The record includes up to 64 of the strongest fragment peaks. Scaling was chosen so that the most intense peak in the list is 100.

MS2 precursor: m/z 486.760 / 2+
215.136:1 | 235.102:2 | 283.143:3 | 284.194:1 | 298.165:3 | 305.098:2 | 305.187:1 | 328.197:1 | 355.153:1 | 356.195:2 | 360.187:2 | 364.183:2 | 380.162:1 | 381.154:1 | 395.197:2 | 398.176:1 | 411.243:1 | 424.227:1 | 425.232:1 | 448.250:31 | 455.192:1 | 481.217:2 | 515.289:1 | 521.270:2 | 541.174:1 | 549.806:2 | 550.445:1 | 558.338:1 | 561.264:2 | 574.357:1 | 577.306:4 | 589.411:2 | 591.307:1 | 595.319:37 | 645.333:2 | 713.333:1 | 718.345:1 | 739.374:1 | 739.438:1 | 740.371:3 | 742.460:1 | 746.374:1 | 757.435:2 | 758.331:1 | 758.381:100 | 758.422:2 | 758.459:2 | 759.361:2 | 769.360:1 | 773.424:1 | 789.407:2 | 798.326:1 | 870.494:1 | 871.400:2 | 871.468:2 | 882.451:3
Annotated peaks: y_4 at 448.25, y_5 +F at 595.32, y_5^2 at 298.17, y_6 +Y at 758.38, y_7 +L at 871.47, b_2 +TL at 215.14, y_5-H2O at 577.31, y_6-H2O at 740.37, b_3-H2O at 360.19
Peptide candidates: {"TLYFSVSR": "almost certain"}
Modifications: none | Monoisotopic mass: 971.5076 Da | Share of listed intensity explained: 72% | Cleavages seen: 4 of 7 | Protein match: Iron complex outermembrane recepter protein (SAMN05444388_103414, A0A1M5LCE9) | Species: Flavobacterium johnsoniae | Neutral mass: 971.505 Da | Order not shown by the fragments: S5-R8

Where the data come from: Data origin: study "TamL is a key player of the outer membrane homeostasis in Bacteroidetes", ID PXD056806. Sample origin: Flavobacterium johnsoniae. Sample conditions: medium: CYE medium. Enzyme: trypsin. What were the spectra measured on? timsTOF Pro.